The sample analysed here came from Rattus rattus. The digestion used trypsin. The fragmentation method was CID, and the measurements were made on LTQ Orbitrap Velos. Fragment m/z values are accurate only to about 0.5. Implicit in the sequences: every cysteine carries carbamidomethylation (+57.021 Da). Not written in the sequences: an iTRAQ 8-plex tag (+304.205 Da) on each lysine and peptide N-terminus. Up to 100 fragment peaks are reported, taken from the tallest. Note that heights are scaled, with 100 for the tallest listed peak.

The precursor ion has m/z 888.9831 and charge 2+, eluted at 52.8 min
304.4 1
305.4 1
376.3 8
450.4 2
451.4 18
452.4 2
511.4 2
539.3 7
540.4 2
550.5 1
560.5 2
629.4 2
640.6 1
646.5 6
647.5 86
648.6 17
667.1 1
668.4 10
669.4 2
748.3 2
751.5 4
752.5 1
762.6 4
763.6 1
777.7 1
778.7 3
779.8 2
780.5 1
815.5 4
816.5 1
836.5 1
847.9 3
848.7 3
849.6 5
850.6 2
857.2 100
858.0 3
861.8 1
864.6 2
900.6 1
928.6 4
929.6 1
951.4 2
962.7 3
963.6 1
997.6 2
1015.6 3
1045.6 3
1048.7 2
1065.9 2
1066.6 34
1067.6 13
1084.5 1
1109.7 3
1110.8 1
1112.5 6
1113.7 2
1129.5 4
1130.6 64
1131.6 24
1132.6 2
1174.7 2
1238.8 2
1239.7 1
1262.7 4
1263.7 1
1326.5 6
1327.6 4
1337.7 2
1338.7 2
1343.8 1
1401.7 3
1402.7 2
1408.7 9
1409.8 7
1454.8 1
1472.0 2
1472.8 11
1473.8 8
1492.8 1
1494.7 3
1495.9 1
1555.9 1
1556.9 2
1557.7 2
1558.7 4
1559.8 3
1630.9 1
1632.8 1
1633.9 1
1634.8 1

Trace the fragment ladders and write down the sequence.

The precursor, m/z 888.9831 with charge state 2+, has neutral mass 1775.952 Da.

y series read C-terminus first; origin at water plus a proton (19.018):
y1 451.4: +432.4 = K(+304.21)
y2 550.5: +99.1 = V
y3 647.5: +97.0 = P
y4 762.6: +115.1 = D
y5 849.6: +87.0 = S
y6 962.7: +113.1 = L/I
y7 1109.7: +147.0 = possibly F, or M(+15.99)
y8 1238.8: +129.1 = E
y9 1401.7: +162.9 = Y
Subtract the last y ion from the whole peptide (MH+): 375.3 = A with the terminal +304.21

b ions: N-terminus first, starting mass one proton (1.007):
b1 376.3: +375.3 = A with the terminal +304.21
b2 539.3: +163.0 = Y
b3 668.4: +129.1 = E
b4 815.5: +147.1 = possibly F, or M(+15.99)
b5 928.6: +113.1 = L/I
b6 1015.6: +87.0 = S
b7 1130.6: +115.0 = D
Final b -> MH+ less water: 628.3 = an open gap

Together the steps give AYE<147.1>LSDPVK, with each open stretch written as its mass. I and L are not distinguished.

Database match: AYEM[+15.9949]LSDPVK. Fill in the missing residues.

M[+15.9949] weighs 147.035, for the gap of 147.1.
Total: 1775.959 Da calculated, 1775.952 Da from the precursor.

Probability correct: 99%
Fragment assignments: 647.5 y3+, 1130.6 b7+, 1131.6 b7+ 13C, 451.4 y1+, 648.6 y3+ 13C, 668.4 b3+, 376.3 b1+, 539.3 b2+, 1112.5 b7-H2O+, 849.6 y5+, 928.6 b5+, 815.5 b4+, 762.6 y4+, 1401.7 y9+, 1015.6 b6+, 1109.7 y7+, 962.7 y6+, 629.4 y3-H2O+, 511.4 a2+, 997.6 b6-H2O+, 1238.8 y8+, 1113.7 b7-H2O+ 13C, 669.4 b3+ 13C, 452.4 y1+ 13C, 1402.7 y9+ 13C, 850.6 y5+ 13C, 540.4 b2+ 13C, 1239.7 y8+ 13C, 1110.8 y7+ 13C, 550.5 y2+, 929.6 b5+ 13C, 963.6 y6+ 13C, 763.6 y4+ 13C, 816.5 b4+ 13C